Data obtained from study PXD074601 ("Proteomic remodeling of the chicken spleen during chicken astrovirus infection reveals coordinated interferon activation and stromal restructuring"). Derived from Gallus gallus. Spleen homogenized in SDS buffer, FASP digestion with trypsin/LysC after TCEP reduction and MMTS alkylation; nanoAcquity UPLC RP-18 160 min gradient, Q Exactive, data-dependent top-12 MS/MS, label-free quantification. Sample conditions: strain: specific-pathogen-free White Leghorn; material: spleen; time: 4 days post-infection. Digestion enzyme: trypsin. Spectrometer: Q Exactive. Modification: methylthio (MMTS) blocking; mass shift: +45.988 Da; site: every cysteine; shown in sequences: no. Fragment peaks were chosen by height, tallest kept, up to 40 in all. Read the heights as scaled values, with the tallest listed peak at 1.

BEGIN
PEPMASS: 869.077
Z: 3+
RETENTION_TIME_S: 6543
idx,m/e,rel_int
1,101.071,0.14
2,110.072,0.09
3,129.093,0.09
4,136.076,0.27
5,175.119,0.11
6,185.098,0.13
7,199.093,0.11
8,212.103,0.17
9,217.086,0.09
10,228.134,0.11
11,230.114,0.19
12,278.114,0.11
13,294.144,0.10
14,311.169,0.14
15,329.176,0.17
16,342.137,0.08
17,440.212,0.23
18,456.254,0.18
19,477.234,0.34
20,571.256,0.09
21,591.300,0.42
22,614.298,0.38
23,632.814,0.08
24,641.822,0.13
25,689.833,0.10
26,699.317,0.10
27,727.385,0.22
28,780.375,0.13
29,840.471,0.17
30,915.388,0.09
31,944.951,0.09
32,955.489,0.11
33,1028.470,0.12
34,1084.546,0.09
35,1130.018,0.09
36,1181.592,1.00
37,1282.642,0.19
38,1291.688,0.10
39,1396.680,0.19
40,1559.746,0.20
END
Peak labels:
175.12: y1 +R
614.30: y6
727.39: y7 +I
840.47: y8 +I
955.49: y9 +D
1084.55: y10 +E
1181.59: y11 +P
591.30: y11^2
1282.64: y12 +T
641.82: y12^2
1396.68: y13 +N
1559.75: y14 +Y
780.38: y14^2
944.95: y17^2 +SEI
230.11: b2 +QT
632.81: y12-H2O^2
689.83: y13-H2O^2
1130.02: y20-H2O^2
212.10: b2-H2O
311.17: b3-H2O
440.21: b4-NH3
571.26: b5-NH3
699.32: b6-H2O
915.39: b8-H2O
1028.47: b9-H2O
101.07: a1
228.13: int. VQ
278.11: int. YN
110.07: imm. H
136.08: imm. Y
Leading candidate: QTVQMESEIYNTPEDIIHGSGTR (almost certain)
Modified residues: none
Chemical formula: C109H173N31O41S
Intensity explained: 80%
Bond coverage: 12 of 22
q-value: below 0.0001
From protein: hexokinase (HK1, A0A8V0ZU96)
Residues: 112-134
Protein's organism: Gallus gallus
Stretches of unproven order: Q1-T2, V3-E6, S7-I9, H18-T22